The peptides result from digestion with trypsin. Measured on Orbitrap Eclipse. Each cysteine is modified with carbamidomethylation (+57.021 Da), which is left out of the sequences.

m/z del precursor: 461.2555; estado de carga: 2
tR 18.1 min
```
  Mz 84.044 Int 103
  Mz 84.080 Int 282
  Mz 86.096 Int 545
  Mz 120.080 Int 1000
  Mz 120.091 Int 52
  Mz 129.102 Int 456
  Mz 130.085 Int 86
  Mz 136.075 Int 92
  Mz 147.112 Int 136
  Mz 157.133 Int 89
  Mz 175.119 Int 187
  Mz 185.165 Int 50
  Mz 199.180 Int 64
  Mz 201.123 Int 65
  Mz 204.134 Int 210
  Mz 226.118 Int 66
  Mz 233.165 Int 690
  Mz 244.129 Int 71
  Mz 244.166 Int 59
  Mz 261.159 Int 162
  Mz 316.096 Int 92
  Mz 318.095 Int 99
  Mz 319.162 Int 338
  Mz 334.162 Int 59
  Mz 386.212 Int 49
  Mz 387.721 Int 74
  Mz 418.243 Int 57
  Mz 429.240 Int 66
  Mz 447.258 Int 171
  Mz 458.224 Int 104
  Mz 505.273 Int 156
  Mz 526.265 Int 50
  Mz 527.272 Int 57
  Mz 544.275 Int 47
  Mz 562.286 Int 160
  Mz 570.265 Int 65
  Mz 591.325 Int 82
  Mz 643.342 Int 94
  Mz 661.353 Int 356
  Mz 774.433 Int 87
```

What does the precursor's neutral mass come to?
The neutral mass is 920.496 Da, from (m/z − 1.00728) × 2.

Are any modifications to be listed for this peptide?
Yes. Present: deamidation on N6.

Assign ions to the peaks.
84.080 [Imm-K-NH3], 86.096 [Imm-L/I], 120.080 [Imm-F], 129.102 [y(1)-H2O], 130.085 [y(1)-NH3], 147.112 [y(1)], 204.134 [y(2)], 233.165 [a(2)], 244.129 [internal DK], 261.159 [b(2)], 319.162 [y(3)], 387.721 [y(7)²⁺], 447.258 [y(4)], 458.224 [internal VDKN[Deamidated]], 544.275 [y(5)-H2O], 562.286 [y(5)], 643.342 [y(6)-H2O], 661.353 [y(6)], 774.433 [y(7)]

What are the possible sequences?
1. FLVDKN[Deamidated]GK (prob. 0.99)

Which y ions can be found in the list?
y1, y2, y3, y4, y5, y6 and y7.

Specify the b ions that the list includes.
b2.

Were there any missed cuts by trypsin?
1: after K5.

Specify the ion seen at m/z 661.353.
At m/z 661.353 the ion is y(6), which denotes the last 6 residues (VDKNGK), charge 1+.